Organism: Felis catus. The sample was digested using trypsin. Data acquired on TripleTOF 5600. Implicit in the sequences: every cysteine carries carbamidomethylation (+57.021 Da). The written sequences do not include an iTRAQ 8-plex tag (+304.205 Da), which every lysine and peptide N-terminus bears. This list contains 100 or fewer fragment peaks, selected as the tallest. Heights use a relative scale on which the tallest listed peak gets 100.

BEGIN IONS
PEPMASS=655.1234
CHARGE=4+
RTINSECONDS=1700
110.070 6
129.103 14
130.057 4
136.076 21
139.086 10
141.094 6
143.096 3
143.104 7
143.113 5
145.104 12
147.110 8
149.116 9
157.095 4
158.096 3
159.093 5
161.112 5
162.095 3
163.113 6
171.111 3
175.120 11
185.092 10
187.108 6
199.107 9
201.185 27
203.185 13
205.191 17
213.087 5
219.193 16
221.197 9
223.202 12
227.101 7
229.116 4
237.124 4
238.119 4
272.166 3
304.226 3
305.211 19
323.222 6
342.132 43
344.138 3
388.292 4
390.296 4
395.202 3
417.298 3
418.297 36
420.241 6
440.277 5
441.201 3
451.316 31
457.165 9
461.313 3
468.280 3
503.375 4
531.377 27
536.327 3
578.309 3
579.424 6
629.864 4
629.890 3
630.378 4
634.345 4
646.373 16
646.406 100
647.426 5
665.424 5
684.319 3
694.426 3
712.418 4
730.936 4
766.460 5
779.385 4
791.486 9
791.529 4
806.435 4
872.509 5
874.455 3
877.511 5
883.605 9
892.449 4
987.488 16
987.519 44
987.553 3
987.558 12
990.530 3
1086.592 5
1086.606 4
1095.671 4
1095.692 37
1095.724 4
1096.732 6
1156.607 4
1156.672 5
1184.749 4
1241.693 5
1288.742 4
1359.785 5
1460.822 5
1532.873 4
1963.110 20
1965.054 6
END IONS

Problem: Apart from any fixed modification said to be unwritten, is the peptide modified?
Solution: Nope.

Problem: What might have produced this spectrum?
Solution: LLDPEDVATTYPDKK
How sure: very high
Runners-up: nothing close

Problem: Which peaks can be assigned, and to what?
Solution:
646.406 b3
987.519 b6
1095.692 y4
418.297 b1
451.316 y1
531.377 b2
136.076 imm(Y)
305.211 cleaved tag
883.605 y2
1359.785 y6
1086.592 b7
766.460 y8^2
872.509 b5
730.936 y7^2
390.296 a1
629.890 y5^2